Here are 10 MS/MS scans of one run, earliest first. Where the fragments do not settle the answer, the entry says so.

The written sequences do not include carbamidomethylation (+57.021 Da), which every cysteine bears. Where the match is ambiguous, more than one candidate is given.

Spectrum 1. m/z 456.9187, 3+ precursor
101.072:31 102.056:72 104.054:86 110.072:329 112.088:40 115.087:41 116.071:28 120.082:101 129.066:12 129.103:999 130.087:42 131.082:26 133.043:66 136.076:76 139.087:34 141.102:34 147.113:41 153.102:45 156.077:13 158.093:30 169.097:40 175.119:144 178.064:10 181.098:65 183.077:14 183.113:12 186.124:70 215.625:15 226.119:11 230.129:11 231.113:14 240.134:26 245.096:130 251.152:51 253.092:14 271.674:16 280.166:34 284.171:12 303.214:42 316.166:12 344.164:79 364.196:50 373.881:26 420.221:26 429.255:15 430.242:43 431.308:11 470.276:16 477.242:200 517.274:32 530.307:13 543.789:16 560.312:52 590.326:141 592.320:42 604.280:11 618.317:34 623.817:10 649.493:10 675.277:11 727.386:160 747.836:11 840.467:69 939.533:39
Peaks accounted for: y1 +R at 175.119, y4 +GTS at 420.221, y5 +G at 477.242, y6 +L at 590.326, y7 +H at 727.386, y7(2+) at 364.196, y8 +I at 840.467, y9 +V at 939.533, y9(2+) at 470.276, y10(2+) +M[Oxidation] at 543.789, y11(2+) +P at 592.320, b2 +GK at 186.124, y1-17 at 158.093, b2-17 at 169.097, int PM[Oxidation]V at 344.164, immonium M at 104.054, immonium H at 110.072, immonium R-17 at 112.088
Possible peptides: {"GKPM[Oxidation]VIHLGGTSR": 0.99}
Modifications: oxidation on M4 | Formula: C58H101N19O17S | Mass error: -0.1 ppm | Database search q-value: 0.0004

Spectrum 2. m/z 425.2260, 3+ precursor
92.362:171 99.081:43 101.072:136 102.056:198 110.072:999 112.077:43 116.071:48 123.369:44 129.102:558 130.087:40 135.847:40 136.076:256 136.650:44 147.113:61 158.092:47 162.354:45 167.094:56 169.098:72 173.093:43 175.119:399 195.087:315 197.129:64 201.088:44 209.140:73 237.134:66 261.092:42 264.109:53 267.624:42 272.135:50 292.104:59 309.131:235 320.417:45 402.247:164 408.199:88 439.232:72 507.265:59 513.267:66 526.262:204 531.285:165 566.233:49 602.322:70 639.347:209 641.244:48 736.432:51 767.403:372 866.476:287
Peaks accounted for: y1 +R at 175.119, y3 +TY at 439.232, y4 +S at 526.262, y5 +L at 639.347, y6 +Q at 767.403, y7 +V at 866.476, b4 at 408.199, b5 +V at 507.265, y1-17 at 158.092, int GH-28 at 167.094, int GH at 195.087, int HV-28 at 209.140, int HV at 237.134, int NGH at 309.131, immonium Q at 101.072, immonium H at 110.072, immonium Y at 136.076
Possible peptides: {"VNGHVQLSTYR": 0.99}
Modifications: none | Formula: C55H88N18O17 | Mass error: -1.0 ppm | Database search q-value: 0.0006 | Protein's organism: Salmo salar

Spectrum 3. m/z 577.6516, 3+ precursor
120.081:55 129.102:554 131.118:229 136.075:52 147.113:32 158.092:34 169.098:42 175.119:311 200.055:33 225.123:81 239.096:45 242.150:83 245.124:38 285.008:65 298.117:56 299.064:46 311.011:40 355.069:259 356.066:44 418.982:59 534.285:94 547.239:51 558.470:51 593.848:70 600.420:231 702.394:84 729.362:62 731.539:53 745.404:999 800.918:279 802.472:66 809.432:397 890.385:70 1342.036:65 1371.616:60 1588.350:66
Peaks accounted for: y1 +R at 175.119, y5 at 600.420, y7 +SD at 802.472, y10(2+) +REV at 593.848, y13(2+) +SSE at 745.404, y14(2+) +Q at 809.432, b2 +LQ at 242.150, y1-17 at 158.092, y14-17(2+) at 800.918, b2-17 at 225.123
Possible peptides: {"LQSSEREVSDLALKR": 0.90}
Modifications: none | Formula: C72H127N23O26 | Mass error: +0.4 ppm | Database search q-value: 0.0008 | Protein's organism: Salmo salar

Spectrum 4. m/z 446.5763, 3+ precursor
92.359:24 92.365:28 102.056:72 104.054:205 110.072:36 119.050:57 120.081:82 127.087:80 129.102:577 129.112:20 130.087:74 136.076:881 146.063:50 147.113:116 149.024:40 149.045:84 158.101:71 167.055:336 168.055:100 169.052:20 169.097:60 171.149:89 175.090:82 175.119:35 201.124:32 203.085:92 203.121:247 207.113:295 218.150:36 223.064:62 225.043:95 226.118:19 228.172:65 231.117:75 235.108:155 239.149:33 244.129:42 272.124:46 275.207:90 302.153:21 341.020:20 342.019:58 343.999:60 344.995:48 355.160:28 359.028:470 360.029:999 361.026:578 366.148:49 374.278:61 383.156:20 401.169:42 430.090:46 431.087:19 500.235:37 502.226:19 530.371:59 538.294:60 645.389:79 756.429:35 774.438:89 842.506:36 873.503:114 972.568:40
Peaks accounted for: y1 +K at 147.113, y2 +K at 275.207, y3 +V at 374.278, y5 +GV at 530.371, y6 +D at 645.389, y7 +E at 774.438, y8 +V at 873.503, y9 +V at 972.568, b2 +YA at 235.108, b3 +M at 366.148, y1-18 at 129.102, y1-17 at 130.087, y7-18 at 756.429, a2 at 207.113, int DGV at 272.124, int AMV at 302.153, int VEDG at 401.169, immonium E at 102.056, immonium M at 104.054, immonium Y at 136.076
Possible peptides: {"YAMVVEDGVVKK": 0.99}
Modifications: none | Formula: C60H100N14O18S | Mass error: +0.7 ppm | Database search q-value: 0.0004 | Protein's organism: Salmo salar

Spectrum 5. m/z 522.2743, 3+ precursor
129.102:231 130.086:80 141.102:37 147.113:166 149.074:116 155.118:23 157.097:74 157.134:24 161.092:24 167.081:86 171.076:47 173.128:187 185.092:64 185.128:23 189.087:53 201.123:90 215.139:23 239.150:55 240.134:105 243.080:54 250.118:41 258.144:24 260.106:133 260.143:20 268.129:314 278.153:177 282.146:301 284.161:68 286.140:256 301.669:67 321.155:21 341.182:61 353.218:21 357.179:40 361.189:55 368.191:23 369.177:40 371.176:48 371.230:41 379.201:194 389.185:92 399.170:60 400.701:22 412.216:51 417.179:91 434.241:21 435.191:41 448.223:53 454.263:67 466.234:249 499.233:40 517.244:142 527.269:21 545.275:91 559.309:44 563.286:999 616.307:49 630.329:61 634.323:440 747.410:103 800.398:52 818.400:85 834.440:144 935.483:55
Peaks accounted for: y1 +K at 147.113, y2 +M at 278.153, y3 +T at 379.201, y4 +S at 466.234, y5 +P at 563.286, y5(2+) at 282.146, y6 +A at 634.323, y7 +L at 747.410, y8 +S at 834.440, y9 +T at 935.483, b2 +MQ at 260.106, b4 +KE at 517.244, b5 +I at 630.329, b7 +TS at 818.400, y1-18 at 129.102, y1-17 at 130.086, y2-18 at 260.143, y3-18 at 361.189, y4-18 at 448.223, y5-18 at 545.275, y6-18 at 616.307, b2-17 at 243.080, b3-17 at 371.176, b4-18 at 499.233, b4-18(2+) at 250.118, b7-18 at 800.398, b7-18(2+) at 400.701, int PS-28 at 157.097, int LA-28 at 157.134, int TS-28 at 161.092, int PS-18 at 167.081, int TS-18 at 171.076, int SL-28 at 173.128, int PS at 185.092, int LA at 185.128, int TS at 189.087, int SL at 201.123, int IT at 215.139, int KE-18 at 240.134, int KE at 258.144, int PST-18 at 268.129, int PST at 286.140, int KEI-18 at 353.218, int APST at 357.179, int KEI at 371.230, int PSTM at 417.179
Possible peptides: {"MQKEITSLAPSTMK": 0.99}
Modifications: none | Formula: C66H117N17O22S2 | Mass error: +0.7 ppm | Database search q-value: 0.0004

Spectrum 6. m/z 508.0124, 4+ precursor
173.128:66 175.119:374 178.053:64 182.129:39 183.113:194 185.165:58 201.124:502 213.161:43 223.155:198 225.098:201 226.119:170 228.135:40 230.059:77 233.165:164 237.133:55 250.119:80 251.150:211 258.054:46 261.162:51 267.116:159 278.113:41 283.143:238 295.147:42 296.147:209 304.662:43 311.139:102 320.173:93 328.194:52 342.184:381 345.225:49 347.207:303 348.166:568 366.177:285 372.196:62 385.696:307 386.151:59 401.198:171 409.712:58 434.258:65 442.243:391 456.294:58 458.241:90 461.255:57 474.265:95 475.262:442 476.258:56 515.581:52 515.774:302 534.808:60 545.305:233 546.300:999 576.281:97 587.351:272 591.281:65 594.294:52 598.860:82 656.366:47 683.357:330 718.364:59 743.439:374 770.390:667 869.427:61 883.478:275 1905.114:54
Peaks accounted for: y1 +R at 175.119, y3 +TA at 347.207, y4 +Q at 475.262, y5 +A at 546.300, y6 +H at 683.357, y6(2+) at 342.184, y7 +S at 770.390, y7(2+) at 385.696, y8 +L at 883.478, y8(2+) at 442.243, y9(2+) +F at 515.774, b3 +EVH at 366.177, b5 +LD at 594.294, y4-17 at 458.241, b3-18 at 348.166, b4-18 at 461.255, b5-18 at 576.281, b7-18(2+) at 409.712, a2 at 201.124, int HL-28 at 223.155, int SH at 225.098, int FL-28 at 233.165, int VH at 237.133, int NY-28 at 250.119, int HL at 251.150, int FL at 261.162, int NY at 278.113, int YF-28 at 283.143, int YF at 311.139
Possible peptides: {"EVHLDKNYFLSHAQTAR": 0.99}
Modifications: none | Formula: C90H137N27O27 | Mass error: +1.4 ppm | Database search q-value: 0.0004 | Protein's organism: Salmo salar

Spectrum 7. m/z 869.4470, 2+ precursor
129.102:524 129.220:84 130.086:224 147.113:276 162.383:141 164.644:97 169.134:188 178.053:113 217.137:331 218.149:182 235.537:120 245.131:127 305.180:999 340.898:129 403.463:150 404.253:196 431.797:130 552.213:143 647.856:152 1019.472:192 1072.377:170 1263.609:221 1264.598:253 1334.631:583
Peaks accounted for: y1 +K at 147.113, y2 +A at 218.149, y3 +S at 305.180, y4 +V at 404.253, b2 +IM at 245.131, b10 at 1263.609, b11 +A at 1334.631, y1-18 at 129.102, y1-17 at 130.086, a2 at 217.137
Possible peptides: {"IMAEIREQYEAVSAK": 0.90}
Modifications: none | Formula: C75H124N20O25S | Mass error: +1.6 ppm | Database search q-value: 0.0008 | Protein's organism: Salmo salar

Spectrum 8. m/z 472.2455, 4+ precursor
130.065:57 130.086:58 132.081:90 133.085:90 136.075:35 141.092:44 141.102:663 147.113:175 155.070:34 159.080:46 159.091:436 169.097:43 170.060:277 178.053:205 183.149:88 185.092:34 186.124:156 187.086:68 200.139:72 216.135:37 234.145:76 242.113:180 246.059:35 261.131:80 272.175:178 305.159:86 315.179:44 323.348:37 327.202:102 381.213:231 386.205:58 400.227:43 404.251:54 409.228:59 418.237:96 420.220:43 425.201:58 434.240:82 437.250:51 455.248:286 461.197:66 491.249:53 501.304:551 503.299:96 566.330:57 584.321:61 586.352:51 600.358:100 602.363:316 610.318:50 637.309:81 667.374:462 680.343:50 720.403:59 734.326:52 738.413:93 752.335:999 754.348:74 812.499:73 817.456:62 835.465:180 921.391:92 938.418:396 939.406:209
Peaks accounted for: y1 +K at 147.113, y2 +S at 234.145, y3 +F at 381.213, y5 +GK at 566.330, y6 +T at 667.374, y7 +A at 738.413, y8 +P at 835.465, y8(2+) at 418.237, y1-17 at 130.086, y2-18 at 216.135, y7-18 at 720.403, y8-18 at 817.456, y8-18(2+) at 409.228, a2 at 272.175, int GKFS at 420.220, int TGKF at 434.240, immonium W at 159.091
Possible peptides: {"LWGERFFDPATGKFSK": 0.90}
Modifications: none | Formula: C90H128N22O23 | Mass error: +0.3 ppm | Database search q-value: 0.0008 | Protein's organism: Salmo salar

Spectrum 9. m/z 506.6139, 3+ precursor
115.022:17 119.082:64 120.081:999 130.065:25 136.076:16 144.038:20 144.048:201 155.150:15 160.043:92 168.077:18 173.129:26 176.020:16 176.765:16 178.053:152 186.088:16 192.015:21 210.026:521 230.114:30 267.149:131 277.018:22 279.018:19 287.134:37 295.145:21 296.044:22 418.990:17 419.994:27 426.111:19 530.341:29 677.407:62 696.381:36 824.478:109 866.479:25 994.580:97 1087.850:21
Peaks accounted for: y4 at 530.341, y5 +F at 677.407, y6 +F at 824.478, y8 +GI at 994.580, b2 +FF at 295.145, a2 at 267.149, int QG at 186.088, int TQ at 230.114, int TQG at 287.134, immonium F at 120.081
Possible peptides: {"FFTQGIFFNLRK": 0.90}
Modifications: none | Formula: C75H108N18O16 | Mass error: +0.5 ppm | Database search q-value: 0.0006 | Protein's organism: Salmo salar

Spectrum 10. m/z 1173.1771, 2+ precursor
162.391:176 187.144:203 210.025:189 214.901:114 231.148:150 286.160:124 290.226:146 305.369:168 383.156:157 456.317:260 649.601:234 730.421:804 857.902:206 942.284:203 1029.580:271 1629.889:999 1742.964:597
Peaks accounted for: y7 at 730.421, y10 +LAD at 1029.580, y16 at 1629.889, y17 +L at 1742.964, b4 at 456.317, a2 at 187.144
Possible peptides: {"TIKLFLGTSELLLADGTAQVVR": 0.60, "something else": 0.40}

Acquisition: Taxonomy: Salmo salar. The study tested how diets with graded levels of black soldier fly larvae meal or paste, replacing part of the protein of a fishmeal and plant protein control diet, affect gut health, immune response and the skin mucus proteome of pre-smolt Atlantic salmon. Seven diets (two controls, three larvae meal levels, two larvae paste levels) were fed to triplicate tanks for seven weeks, and skin mucus from three fish per diet was analysed by label-free proteomics. Conditions of this sample: material: skin mucus; time: 7 weeks of feeding. Peptides were generated by digestion with trypsin. Data were collected with HCD fragmentation on Q Exactive.